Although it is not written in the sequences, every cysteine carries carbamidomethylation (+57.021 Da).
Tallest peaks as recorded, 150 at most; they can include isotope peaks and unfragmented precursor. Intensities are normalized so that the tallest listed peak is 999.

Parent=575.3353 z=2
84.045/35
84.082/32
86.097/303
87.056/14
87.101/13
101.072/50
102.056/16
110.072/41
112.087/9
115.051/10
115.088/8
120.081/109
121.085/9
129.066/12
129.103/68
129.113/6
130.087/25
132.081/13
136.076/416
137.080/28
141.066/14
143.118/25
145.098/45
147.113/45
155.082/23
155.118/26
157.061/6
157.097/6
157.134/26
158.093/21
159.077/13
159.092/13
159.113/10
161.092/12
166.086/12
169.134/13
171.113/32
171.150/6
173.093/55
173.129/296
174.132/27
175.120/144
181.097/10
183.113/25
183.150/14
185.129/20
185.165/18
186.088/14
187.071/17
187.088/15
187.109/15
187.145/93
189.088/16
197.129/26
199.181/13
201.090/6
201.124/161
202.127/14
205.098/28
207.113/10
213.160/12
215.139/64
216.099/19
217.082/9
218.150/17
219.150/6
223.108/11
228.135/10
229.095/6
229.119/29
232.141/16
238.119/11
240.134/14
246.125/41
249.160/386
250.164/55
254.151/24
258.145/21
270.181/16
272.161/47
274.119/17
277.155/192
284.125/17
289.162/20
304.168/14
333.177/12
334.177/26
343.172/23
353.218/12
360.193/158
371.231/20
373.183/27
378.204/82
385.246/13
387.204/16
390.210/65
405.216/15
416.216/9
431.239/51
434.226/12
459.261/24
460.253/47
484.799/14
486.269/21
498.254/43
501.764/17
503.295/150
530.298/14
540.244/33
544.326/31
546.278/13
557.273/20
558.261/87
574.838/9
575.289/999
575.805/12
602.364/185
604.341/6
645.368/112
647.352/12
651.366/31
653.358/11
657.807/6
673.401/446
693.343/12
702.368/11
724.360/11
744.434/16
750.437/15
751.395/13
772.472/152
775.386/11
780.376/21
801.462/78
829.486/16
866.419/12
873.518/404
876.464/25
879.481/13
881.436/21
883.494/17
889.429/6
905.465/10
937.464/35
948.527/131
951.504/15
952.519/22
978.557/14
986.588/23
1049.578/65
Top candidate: YLTVAVITNR
P(correct): 99%
Modified residues: none
Chemical formula: C52H88N14O15
Theoretical neutral mass: 1148.6554 Da
Error: +0.6 ppm
Explained intensity: 55%
Cleavages seen: 8 of 9
Protein match: Eukaryotic translation initiation factor 3 subunit E (INT6, A0A8S9A3I4)
Neutral mass: 1148.656 Da
Peak identities: y1 175.12; y2 289.16; y3 390.21; y4 503.30; y5 602.36; y6 673.40; y7 772.47; y8 873.52; b2 277.16; b3 378.20; y1-NH3 158.09; y3-NH3 373.18; y4-NH3 486.27; y9-H2O++ 484.80; b3-H2O 360.19; b4-H2O 459.26; b5-H2O 530.30; a2 249.16; int(VA-CO) 143.12; int(VA) 171.11; int(TV-CO) 173.13; int(TV-H2O) 183.11; int(VI-CO) 185.17; int(LT-CO) 187.15; int(LT-H2O) 197.13; int(TV) 201.12; int(VI) 213.16; int(LT) 215.14; int(TN) 216.10; int(TVA-H2O) 254.15; int(VAV) 270.18; int(TVA) 272.16; int(TVAV) 371.23; int(LTVA) 385.25; L/I immonium 86.10; N immonium 87.06; R-NH3 immonium 112.09; R immonium 129.11; Y immonium 136.08; L/I immonium isotope 87.10; Y immonium isotope 137.08; int(TV-CO) isotope 174.13; int(TV) isotope 202.13; a2 isotope 250.16

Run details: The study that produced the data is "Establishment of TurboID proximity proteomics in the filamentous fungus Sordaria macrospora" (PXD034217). The origin of the sample is Sordaria macrospora. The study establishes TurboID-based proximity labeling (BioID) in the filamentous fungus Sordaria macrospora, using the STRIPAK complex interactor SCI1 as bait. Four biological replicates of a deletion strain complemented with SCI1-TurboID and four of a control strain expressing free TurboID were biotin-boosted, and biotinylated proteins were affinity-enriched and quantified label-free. Conditions of this sample: material: mycelium; medium: Sordaria Westergaard's medium with 50 nM biotin and 40 mg/L arginine; time: 4 days growth; treatment: biotin boost 10 µM, 30 min; extract: biotin affinity purification (Strep-Tactin). The protease here was trypsin. MS instrument: Q Exactive HF. These are deconvoluted peaks, so an ion of higher charge, the precursor included, can appear at its 1+ m/z.